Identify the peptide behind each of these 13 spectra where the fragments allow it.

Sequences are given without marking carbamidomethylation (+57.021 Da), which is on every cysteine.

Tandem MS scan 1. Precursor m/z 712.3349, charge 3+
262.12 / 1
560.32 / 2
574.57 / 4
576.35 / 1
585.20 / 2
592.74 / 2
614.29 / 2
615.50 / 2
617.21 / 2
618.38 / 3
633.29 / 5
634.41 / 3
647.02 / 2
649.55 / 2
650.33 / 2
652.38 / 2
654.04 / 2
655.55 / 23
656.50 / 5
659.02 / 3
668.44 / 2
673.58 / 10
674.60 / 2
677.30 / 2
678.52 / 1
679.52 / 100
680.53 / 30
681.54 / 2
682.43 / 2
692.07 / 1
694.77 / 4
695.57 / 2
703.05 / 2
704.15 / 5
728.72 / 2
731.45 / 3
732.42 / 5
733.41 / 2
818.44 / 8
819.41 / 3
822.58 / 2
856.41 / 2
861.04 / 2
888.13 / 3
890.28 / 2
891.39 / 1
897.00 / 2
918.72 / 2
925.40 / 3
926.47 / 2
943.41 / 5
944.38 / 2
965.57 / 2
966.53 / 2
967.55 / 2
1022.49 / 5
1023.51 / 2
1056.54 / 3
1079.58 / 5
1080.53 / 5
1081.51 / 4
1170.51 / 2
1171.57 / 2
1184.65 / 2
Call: VSSHSDNESLGGFSIEDVQK
ID confidence: very likely
Modifications: none | Elemental formula: C89H139N25O36 | Monoisotopic mass: 2133.9815 Da | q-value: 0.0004 | Measured neutral mass: 2133.983 Da
Fragment ions:
618.38  y5
731.45  y6 +I
818.44  y7 +S
1022.49  y9 +GF
1079.58  y10 +G
679.52  y19(3+)
856.41  b8
943.41  b9 +S
1056.54  b10 +L
1170.51  b12 +GG
703.05  b14(2+) +FS
673.58  y19-18(3+)
925.40  b9-18
944.38  b9+i
1023.51  y9+i

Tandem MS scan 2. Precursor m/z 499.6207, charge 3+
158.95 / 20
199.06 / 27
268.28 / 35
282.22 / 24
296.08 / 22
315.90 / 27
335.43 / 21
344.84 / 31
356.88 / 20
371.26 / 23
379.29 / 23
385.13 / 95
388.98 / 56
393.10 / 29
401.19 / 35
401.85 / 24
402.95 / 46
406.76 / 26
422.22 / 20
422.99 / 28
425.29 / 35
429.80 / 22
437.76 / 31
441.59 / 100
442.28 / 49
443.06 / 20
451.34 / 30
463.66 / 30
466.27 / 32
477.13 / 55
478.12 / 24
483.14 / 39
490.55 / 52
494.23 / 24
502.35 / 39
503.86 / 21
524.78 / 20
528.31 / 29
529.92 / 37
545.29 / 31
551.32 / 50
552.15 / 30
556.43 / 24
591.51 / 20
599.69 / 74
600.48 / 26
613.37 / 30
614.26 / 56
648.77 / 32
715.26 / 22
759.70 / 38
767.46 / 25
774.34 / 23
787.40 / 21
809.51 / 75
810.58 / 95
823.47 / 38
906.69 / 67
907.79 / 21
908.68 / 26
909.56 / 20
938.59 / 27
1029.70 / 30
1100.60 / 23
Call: EVAPPPPPVEVPIR
ID confidence: near certain
Modifications: none | Elemental formula: C70H113N17O19 | Monoisotopic mass: 1495.8399 Da | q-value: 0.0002 | Measured neutral mass: 1495.840 Da
Fragment ions:
385.13  y3 +PIR
613.37  y5 +EV
356.88  y6(2+) +V
809.51  y7 +P
906.69  y8 +P
502.35  y9(2+) +P
1100.60  y10 +P
551.32  y10(2+)
599.69  y11(2+) +P
494.23  b5
591.51  b6 +P
344.84  b7(2+) +P
393.10  b8(2+) +P
282.22  b3-18
379.29  b4-18
767.46  b8-18
466.27  y4-18 or a5
907.79  y8+i

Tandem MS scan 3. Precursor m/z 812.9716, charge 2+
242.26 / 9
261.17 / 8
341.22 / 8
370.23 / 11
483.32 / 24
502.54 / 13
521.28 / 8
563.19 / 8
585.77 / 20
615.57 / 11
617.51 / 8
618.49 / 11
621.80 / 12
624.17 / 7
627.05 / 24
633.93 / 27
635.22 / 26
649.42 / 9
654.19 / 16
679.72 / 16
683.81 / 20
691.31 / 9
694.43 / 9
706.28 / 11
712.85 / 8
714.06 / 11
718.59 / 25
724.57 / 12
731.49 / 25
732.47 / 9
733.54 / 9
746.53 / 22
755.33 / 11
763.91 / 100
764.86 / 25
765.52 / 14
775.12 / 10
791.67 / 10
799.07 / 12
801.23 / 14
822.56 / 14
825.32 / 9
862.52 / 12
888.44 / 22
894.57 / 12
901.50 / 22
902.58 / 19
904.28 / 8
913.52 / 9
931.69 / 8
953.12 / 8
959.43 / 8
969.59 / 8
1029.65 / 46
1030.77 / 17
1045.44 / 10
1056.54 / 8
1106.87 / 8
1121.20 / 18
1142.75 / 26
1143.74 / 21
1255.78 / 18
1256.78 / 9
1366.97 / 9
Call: LQQLLQAVNQQLTK
ID confidence: near certain
Modifications: none | Elemental formula: C71H125N21O22 | Monoisotopic mass: 1623.9308 Da | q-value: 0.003 | Measured neutral mass: 1623.929 Da
Fragment ions:
617.51  y5
731.49  y6 +N
901.50  y8 +AV
1029.65  y9 +Q
1142.75  y10 +L
1255.78  y11 +L
242.26  b2 +LQ
370.23  b3 +Q
483.32  b4 +L
724.57  b6 +LQ
894.57  b8 +AV
732.47  y6+i
1030.77  y9+i
1143.74  y10+i
1256.78  y11+i

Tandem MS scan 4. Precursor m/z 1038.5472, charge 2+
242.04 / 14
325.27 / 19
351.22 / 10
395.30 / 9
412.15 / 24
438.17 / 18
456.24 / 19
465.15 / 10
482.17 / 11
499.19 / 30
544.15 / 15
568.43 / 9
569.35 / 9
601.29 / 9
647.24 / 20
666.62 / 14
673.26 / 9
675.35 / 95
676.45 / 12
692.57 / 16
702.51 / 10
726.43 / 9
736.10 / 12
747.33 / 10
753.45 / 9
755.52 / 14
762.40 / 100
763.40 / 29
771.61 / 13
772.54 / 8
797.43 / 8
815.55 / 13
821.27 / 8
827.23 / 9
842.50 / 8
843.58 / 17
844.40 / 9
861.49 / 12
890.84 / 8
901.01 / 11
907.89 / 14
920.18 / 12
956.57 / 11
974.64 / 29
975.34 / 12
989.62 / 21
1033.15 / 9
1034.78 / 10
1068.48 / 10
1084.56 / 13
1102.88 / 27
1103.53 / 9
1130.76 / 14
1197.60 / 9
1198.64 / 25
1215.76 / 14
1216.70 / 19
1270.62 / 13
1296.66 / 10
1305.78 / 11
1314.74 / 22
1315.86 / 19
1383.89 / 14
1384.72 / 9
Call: QITIIDSPSFIVSPLNSSSA
ID confidence: near certain
Modifications: none | Elemental formula: C92H150N22O32 | Monoisotopic mass: 2075.0787 Da | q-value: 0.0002 | Measured neutral mass: 2075.080 Da
Fragment ions:
351.22  y4
465.15  y5 +N
675.35  y7 +PL
762.40  y8 +S
861.49  y9 +V
974.64  y10 +I
1305.78  y13 +PSF
242.04  b2 +QI
456.24  b4 +TI
569.35  b5 +I
771.61  b7 +DS
1215.76  b11
1314.74  b12 +V
956.57  y10-18
325.27  b3-18
438.17  b4-18
753.45  b7-18
1084.56  b10-18
1197.60  b11-18
1198.64  b11-17
1296.66  b12-18
1383.89  b13-18
676.45  y7+i
763.40  y8+i
772.54  b7+i
1315.86  b12+i

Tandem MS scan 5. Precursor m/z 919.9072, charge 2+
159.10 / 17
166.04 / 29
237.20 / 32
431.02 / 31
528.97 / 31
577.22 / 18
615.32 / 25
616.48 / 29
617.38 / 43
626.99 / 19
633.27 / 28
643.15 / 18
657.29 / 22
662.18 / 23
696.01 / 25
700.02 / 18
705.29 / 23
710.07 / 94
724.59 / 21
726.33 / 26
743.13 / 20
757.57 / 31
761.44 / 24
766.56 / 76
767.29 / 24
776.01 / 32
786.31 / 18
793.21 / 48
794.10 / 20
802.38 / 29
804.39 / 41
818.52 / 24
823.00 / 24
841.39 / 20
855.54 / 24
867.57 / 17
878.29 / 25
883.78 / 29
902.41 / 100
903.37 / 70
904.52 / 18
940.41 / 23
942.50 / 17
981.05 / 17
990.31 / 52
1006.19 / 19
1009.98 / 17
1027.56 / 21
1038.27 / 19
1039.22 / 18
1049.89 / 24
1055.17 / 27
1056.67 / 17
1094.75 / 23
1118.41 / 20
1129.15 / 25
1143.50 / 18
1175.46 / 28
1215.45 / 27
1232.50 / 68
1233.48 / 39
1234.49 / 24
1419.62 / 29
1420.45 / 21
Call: TLTDEDEADQGGWLAAF
ID confidence: near certain
Modifications: none | Elemental formula: C80H115N19O31 | Monoisotopic mass: 1837.8006 Da | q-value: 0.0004 | Measured neutral mass: 1837.800 Da
Fragment ions:
166.04  y1 +F
237.20  y2 +A
431.02  b4
804.39  b7 +EDE
990.31  b9 +AD
1118.41  b10 +Q
1175.46  b11 +G
1232.50  b12 +G
657.29  b6-18
786.31  b7-18
1215.45  b12-17
159.10  imm. W
1233.48  b12+i

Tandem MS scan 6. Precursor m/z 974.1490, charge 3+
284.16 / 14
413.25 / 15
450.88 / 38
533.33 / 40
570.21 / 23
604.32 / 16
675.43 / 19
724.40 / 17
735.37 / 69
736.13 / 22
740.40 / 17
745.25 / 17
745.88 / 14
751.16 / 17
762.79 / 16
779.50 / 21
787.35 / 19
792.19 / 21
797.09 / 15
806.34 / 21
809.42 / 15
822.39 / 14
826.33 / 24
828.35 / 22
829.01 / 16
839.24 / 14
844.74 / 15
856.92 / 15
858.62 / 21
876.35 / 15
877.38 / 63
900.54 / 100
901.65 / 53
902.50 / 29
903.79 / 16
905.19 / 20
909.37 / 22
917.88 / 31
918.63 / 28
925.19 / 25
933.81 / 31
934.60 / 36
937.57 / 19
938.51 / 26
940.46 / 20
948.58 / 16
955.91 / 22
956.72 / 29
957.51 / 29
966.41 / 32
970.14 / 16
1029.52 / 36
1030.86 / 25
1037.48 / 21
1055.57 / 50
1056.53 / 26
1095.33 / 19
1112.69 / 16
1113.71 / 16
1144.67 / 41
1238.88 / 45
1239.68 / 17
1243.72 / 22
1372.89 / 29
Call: ATVEPETEVVGPELPDDLEPQAAPTSTK
ID confidence: very likely
Modifications: none | Elemental formula: C126H202N30O49 | Monoisotopic mass: 2919.4237 Da | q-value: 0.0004 | Measured neutral mass: 2919.425 Da
Fragment ions:
533.33  y5
604.32  y6 +A
675.43  y7 +A
900.54  y9 +PQ
450.88  y9(2+)
1029.52  y10 +E
735.37  y14(2+)
792.19  y15(2+) +L
856.92  y16(2+) +E
905.19  y17(2+) +P
933.81  y18(2+) +G
1055.57  b10
1112.69  b11 +G
938.51  b9-18
1037.48  b10-18
937.57  b18-18(2+)
901.65  y9+i
1056.53  b10+i

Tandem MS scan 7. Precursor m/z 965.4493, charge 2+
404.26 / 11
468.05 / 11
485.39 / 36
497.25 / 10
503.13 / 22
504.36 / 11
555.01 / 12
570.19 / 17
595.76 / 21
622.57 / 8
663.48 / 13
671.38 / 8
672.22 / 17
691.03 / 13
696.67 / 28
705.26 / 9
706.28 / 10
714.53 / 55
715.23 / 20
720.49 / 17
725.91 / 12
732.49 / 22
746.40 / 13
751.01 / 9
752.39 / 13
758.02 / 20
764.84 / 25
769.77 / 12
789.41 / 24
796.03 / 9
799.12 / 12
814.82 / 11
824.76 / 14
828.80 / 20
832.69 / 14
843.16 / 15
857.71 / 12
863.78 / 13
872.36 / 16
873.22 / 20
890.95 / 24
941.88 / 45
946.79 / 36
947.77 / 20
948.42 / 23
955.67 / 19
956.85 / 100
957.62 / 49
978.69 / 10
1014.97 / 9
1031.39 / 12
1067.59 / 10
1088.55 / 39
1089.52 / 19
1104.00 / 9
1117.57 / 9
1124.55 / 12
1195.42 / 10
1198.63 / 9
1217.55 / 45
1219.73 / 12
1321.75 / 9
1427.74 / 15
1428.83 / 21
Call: GETNTPIEGNQAGDAAASAR
ID confidence: very likely
Modifications: none | Elemental formula: C76H124N26O33 | Monoisotopic mass: 1928.8824 Da | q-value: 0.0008 | Measured neutral mass: 1928.884 Da
Fragment ions:
404.26  y4
789.41  y9
1031.39  y11 +NQ
1088.55  y12 +G
1217.55  y13 +E
1427.74  y15 +PI
714.53  y15(2+)
764.84  y16(2+) +T
503.13  b5
485.39  b5-18
1124.55  b11-17
956.85  p-18(2+)
1089.52  y12+i

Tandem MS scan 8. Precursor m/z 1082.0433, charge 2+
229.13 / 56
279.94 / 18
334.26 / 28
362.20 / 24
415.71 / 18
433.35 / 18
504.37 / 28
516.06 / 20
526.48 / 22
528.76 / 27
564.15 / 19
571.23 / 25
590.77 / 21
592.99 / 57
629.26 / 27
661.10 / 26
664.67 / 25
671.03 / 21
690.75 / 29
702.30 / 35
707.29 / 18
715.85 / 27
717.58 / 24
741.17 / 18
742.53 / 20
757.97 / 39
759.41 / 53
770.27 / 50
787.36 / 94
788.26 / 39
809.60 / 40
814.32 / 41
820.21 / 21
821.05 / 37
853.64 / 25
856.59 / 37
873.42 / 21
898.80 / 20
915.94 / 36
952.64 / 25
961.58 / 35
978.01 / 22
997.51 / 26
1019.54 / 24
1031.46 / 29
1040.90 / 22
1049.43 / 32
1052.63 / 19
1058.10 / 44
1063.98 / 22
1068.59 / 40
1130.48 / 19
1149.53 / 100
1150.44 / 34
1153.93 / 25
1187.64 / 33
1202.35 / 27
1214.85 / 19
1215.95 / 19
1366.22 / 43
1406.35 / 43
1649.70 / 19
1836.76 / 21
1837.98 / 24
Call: LQNCTGIPLFETQPTYAPL
ID confidence: very likely
Modifications: only the fixed ones | Elemental formula: C98H151N23O30S | Monoisotopic mass: 2162.0718 Da | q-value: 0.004 | Measured neutral mass: 2162.072 Da
Fragment ions:
229.13  y2 +PL
564.15  y5 +TYA
1019.54  y9
516.06  b4
787.36  b7 +TGI
997.51  b9 +PL
873.42  y8-17
770.27  b7-17
759.41  a7
788.26  b7+i

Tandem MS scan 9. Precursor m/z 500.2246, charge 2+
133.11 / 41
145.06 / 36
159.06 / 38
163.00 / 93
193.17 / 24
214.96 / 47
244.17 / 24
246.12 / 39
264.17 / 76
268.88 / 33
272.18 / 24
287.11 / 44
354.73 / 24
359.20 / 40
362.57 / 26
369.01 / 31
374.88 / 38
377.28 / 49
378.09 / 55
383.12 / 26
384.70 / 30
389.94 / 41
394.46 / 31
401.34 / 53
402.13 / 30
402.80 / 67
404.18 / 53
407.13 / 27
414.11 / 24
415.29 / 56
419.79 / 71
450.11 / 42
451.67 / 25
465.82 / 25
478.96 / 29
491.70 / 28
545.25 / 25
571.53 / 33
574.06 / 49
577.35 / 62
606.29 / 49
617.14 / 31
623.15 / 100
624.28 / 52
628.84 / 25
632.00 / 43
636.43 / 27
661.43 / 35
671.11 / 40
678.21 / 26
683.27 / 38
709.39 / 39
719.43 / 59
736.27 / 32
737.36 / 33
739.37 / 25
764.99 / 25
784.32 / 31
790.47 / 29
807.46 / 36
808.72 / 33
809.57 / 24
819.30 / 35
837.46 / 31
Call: SSFDWLTGS
ID confidence: very likely
Modifications: none | Elemental formula: C45H62N10O16 | Monoisotopic mass: 998.4345 Da | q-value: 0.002 | Measured neutral mass: 998.435 Da
Fragment ions:
163.00  y2 +GS
264.17  y3 +T
377.28  y4 +L
678.21  y6 +DW
623.15  b5
736.27  b6 +L
837.46  b7 +T
545.25  y5-18
159.06  imm. W
624.28  b5+i

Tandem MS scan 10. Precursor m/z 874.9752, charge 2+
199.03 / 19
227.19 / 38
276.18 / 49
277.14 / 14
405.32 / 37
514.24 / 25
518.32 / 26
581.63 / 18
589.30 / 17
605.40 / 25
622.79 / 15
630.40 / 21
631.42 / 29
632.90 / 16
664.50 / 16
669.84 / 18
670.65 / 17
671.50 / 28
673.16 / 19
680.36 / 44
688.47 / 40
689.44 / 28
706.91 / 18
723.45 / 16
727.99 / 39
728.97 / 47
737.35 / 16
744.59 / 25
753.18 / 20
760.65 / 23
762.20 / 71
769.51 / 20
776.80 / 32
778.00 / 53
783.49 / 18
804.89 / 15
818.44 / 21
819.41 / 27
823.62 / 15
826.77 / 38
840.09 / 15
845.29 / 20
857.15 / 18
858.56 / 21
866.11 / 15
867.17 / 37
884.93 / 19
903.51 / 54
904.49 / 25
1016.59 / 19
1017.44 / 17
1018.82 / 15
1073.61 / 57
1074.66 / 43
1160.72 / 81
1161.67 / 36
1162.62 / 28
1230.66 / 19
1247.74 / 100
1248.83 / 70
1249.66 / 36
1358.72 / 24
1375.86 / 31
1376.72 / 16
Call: ILFQSSGLTNGIIEEK
ID confidence: near certain
Modifications: none | Elemental formula: C78H129N19O26 | Monoisotopic mass: 1747.9356 Da | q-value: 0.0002 | Measured neutral mass: 1747.936 Da
Fragment ions:
276.18  y2 +EK
405.32  y3 +E
518.32  y4 +I
631.42  y5 +I
688.47  y6 +G
903.51  y8 +TN
1016.59  y9 +L
1073.61  y10 +G
1160.72  y11 +S
1247.74  y12 +S
1375.86  y13 +Q
762.20  y14(2+) +F
227.19  b2 +IL
589.30  b5 +FQS
671.50  y6-17
1230.66  y12-17
1358.72  y13-17
818.44  y15(2+) or a8
866.11  p-18(2+)
904.49  y8+i
1074.66  y10+i
1161.67  y11+i
1248.83  y12+i
1376.72  y13+i

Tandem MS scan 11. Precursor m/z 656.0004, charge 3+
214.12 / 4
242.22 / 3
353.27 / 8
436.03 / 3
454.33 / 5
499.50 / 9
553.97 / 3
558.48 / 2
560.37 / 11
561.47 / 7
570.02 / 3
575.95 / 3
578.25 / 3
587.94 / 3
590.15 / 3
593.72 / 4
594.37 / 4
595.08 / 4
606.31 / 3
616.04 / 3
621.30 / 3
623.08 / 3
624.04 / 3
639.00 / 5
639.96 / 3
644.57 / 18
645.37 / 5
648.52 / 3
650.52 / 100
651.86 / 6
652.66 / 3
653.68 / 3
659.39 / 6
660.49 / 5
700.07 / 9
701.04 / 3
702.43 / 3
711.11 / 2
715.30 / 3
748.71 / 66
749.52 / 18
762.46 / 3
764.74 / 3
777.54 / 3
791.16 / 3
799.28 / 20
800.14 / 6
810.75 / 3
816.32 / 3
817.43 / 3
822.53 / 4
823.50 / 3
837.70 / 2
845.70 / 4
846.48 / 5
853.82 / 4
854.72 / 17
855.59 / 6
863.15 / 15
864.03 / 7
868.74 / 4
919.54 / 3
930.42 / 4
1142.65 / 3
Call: QIQTPPDAGKLN[+0.9840]SENQPK
ID confidence: toss-up
Competing matches: QIQTPPDAGKLNSEN[+0.9840]QPK - long shot; QIQTPPDAGKLNSENQ[+0.9840]PK - long shot
Localization is not certain.
Measured neutral mass: 1964.979 Da
Fragment ions (first sequence):
702.43  y6
817.43  y7 +N[+0.9840]
930.42  y8 +L
558.48  y10(2+) +GK
700.07  y13(2+) +PDA
748.71  y14(2+) +P
499.50  y14(3+)
863.15  y16(2+) +QT
919.54  y17(2+) +I
242.22  b2 +QI
854.72  y16-17(2+)
214.12  a2
799.28  y15(2+) or y7-18

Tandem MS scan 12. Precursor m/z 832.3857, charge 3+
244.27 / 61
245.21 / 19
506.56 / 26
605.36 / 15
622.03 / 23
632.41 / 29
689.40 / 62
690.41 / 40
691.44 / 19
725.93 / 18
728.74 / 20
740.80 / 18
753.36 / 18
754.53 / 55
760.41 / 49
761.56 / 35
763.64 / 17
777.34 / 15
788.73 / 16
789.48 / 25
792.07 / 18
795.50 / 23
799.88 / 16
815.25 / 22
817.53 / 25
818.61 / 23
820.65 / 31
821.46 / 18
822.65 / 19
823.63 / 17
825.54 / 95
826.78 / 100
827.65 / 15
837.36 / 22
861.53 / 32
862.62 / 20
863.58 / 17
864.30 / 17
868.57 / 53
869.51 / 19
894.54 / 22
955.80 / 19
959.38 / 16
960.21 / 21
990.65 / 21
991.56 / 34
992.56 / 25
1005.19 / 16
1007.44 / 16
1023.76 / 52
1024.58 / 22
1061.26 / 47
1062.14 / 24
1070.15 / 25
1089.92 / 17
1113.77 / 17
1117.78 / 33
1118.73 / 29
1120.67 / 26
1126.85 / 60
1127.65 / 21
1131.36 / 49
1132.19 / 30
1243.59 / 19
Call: SFSKEELMSSDLEETAGSTSIPK plus a sodium ion in place of a proton (+21.982 Da), site not determined
ID confidence: very likely
Measured neutral mass: 2494.135 Da
Fragment ions:
244.27  y2 +PK
632.41  y6
689.40  y7 +G
760.41  y8 +A
861.53  y9 +T
990.65  y10 +E
1023.76  y19(2+)
1131.36  y21(2+) +SK
754.53  y21(3+)
753.36  b13(2+)
868.57  b15(2+) +ET
1070.15  b20(2+)
1126.85  b21(2+) +I
862.62  y9+i

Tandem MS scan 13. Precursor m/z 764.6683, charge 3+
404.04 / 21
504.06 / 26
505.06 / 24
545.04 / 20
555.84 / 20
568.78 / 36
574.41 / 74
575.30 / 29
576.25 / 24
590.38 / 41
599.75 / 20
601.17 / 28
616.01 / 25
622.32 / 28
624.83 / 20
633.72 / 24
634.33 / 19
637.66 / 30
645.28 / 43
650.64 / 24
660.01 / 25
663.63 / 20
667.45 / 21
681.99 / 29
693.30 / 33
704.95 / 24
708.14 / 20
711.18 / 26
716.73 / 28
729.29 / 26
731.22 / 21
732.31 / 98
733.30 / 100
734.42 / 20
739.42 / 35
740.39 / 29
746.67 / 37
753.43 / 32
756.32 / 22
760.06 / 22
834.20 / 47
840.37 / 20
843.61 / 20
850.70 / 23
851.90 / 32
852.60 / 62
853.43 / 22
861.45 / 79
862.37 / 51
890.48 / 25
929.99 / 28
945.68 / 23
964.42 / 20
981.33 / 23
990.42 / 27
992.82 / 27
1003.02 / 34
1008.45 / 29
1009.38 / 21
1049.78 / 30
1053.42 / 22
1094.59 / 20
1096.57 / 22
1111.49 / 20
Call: AFKDNEEFESSFESAGNMPR
ID confidence: near certain
Modifications: none | Elemental formula: C98H142N26O36S | Monoisotopic mass: 2290.9801 Da | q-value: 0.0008 | Measured neutral mass: 2290.983 Da
Fragment ions:
574.41  y5
645.28  y6 +A
732.31  y7 +S
861.45  y8 +E
1008.45  y9 +F
834.20  b7
981.33  b8 +F
555.84  b9(2+) +E
599.75  b10(2+) +S
945.68  b17(2+)
990.42  y9-18
590.38  b10-18(2+)
964.42  b8-17 or y17-18(2+)
575.30  y5+i
862.37  y8+i
1009.38  y9+i

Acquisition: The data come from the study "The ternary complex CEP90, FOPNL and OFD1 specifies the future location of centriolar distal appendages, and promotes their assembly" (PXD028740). The sample was obtained from Homo sapiens. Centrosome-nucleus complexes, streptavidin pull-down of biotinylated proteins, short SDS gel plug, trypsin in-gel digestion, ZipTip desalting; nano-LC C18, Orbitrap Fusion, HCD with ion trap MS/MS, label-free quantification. Conditions of this sample: strain: HEK293 Flp-In T-REx; material: centrosome-nucleus complexes; extract: streptavidin pull-down (BioID). The proteins were cleaved with trypsin. Measured on Orbitrap Fusion (CID). Fragment m/z values are accurate only to about 0.5.